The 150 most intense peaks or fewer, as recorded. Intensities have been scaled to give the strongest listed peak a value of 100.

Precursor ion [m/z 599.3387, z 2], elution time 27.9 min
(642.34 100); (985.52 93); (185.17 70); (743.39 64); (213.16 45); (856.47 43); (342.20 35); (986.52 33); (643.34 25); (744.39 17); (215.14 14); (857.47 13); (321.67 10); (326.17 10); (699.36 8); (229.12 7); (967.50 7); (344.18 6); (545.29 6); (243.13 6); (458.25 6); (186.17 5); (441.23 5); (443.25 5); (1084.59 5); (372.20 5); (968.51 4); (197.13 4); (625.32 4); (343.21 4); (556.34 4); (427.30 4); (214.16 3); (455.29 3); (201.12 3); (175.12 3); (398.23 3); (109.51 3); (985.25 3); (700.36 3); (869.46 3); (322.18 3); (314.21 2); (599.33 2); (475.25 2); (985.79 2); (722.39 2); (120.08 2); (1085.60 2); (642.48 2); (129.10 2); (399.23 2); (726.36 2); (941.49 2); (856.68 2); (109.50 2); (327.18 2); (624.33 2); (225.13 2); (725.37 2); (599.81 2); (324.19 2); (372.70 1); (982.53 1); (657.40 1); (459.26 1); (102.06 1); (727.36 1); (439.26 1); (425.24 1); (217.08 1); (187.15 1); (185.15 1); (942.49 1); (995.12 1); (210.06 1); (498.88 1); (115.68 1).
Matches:
#1 LVEITPSPWR [99%]
Mods: none
Calculated mass: 1196.6554 Da
Bonds covered: 8 of 9
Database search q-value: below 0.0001
Protein: Pyruvate carboxylase (C3Y92_12890, A0A4P6HN69)
Neutral mass: 1196.663 Da
Annotation: imm. E 102.06; y1 175.12; a2 185.17; a2 iso1 186.17; int(IT-CO) 187.15; int(IT-H2O) 197.13; int(VE-CO) 201.12; b2 213.16; b2 iso1 214.16; int(IT) 215.14; int(EI-H2O) 225.13; int(VE) 229.12; int(EI) 243.13; a3 314.21; y5^2+ 321.67; y5^2+ iso1 322.18; b3-H2O 324.19; int(EIT-H2O) 326.17; int(EIT-H2O) iso1 327.18; b3 342.20; b3 iso1 343.21; int(EIT) 344.18; y6^2+ 372.20; y6^2+ iso1 372.70; int(ITPS) 399.23; a4 427.30; y3-NH3 441.23; int(VEIT) 443.25; b4 455.29; y3 458.25; y3 iso1 459.26; y4 545.29; b5 556.34; y5-H2O 624.33; y5-NH3 625.32; y5 642.34; y5 iso1 643.34; y6-H2O 725.37; y6-NH3 726.36; y6-NH3 iso1 727.36; y6 743.39; y6 iso1 744.39; y7 856.47; y7 iso1 857.47; y8 985.52; y8 iso1 986.52; y9 1084.59; y9 iso1 1085.60

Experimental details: The sample: material: cells; genotype: wild type; treatment: electron donor: ethanol; dose: 20 mM; medium: sulfate basal medium with cobalt and vitamin B12; time: mid-exponential phase. The peptides come from proteins digested with trypsin. Data were collected with HCD fragmentation on Orbitrap Exploris 480.